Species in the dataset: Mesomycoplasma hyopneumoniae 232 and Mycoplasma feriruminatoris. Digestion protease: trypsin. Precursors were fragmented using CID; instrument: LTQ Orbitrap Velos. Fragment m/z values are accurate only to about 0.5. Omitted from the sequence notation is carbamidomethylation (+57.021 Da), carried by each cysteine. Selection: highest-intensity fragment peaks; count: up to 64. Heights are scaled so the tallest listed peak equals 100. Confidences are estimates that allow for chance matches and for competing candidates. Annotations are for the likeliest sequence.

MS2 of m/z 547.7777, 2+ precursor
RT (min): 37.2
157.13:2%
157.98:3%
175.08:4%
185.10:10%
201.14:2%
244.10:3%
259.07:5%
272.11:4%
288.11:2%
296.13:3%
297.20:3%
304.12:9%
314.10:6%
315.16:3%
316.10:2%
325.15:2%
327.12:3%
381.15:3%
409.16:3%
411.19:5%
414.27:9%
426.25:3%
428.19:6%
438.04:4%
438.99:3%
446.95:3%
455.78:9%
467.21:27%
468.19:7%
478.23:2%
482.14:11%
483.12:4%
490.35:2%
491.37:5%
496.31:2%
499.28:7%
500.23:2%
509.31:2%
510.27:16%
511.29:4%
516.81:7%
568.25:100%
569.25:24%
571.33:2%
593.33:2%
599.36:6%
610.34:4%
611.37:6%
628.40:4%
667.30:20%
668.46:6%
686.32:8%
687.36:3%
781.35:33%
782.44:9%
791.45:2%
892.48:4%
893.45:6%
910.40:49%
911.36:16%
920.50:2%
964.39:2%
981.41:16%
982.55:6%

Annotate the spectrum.
175.08  y(1)
304.12  y(2)
467.21  y(3)
568.25  y(4)
667.30  y(5)
781.35  y(6)
910.40  y(7)
455.78  y(7)++
981.41  y(8)
185.10  b(2)
314.10  b(3)
428.19  b(4)
628.40  b(6)
791.45  b(7)
920.50  b(8)
157.98  y(1)-NH3
893.45  y(7)-NH3
964.39  y(8)-NH3
482.14  y(8)-H2O++
296.13  b(3)-H2O
411.19  b(4)-NH3
509.31  b(5)-H2O
510.27  b(5)-NH3
610.34  b(6)-H2O
611.37  b(6)-NH3
499.28  a(5)
468.19  y(3) isotope
511.29  b(5)-NH3 isotope
569.25  y(4) isotope
668.46  y(5) isotope
782.44  y(6) isotope
911.36  y(7) isotope
982.55  y(8) isotope

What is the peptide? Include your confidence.
1. IAENVTYER, probability 0.99

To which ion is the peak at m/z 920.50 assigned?
The signal at m/z 920.50 corresponds to b(8), namely the first 8 residues (IAENVTYE), charge 1+.